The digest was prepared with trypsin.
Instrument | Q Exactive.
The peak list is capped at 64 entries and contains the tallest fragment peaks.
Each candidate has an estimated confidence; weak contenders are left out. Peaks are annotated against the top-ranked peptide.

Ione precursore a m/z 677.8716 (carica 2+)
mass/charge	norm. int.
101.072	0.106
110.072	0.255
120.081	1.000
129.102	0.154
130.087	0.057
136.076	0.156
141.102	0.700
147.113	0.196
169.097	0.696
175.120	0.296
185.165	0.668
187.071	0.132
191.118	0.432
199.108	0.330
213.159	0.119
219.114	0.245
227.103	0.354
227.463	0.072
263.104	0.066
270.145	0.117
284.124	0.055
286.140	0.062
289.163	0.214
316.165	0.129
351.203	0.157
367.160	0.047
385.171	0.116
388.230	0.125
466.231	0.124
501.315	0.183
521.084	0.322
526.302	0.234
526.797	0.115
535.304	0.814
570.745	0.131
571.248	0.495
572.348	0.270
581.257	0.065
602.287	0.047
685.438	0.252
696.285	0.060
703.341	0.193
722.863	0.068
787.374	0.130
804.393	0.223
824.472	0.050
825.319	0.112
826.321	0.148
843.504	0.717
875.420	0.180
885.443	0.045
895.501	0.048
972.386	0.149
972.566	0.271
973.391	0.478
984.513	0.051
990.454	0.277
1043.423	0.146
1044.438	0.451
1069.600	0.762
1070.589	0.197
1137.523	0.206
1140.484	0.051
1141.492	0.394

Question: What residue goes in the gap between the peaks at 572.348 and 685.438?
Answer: The residue mass of leucine or isoleucine (L/I) is 113.084, which matches the gap of 113.090.

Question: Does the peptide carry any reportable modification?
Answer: No modifications to list.

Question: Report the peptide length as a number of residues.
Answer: A total of 14 residues.

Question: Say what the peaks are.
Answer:
175.12	y1
187.07	b2
284.12	int PEG
286.14	b3
289.16	y3
385.17	int PEGT
388.23	y4
501.32	y5
526.30	y11-H2O^2
526.80	y11-NH3^2
535.30	y11^2
572.35	y6
685.44	y7
843.50	y9
1069.60	y11

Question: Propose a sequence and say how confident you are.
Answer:
1) ADVPEGTLALVGGR: 99%
Probably co-isolated: AFFDATTTYYR (2+, m/z 678.32): b2 219.11, y5 703.34, y6 804.39, y8 990.45, y9 1137.52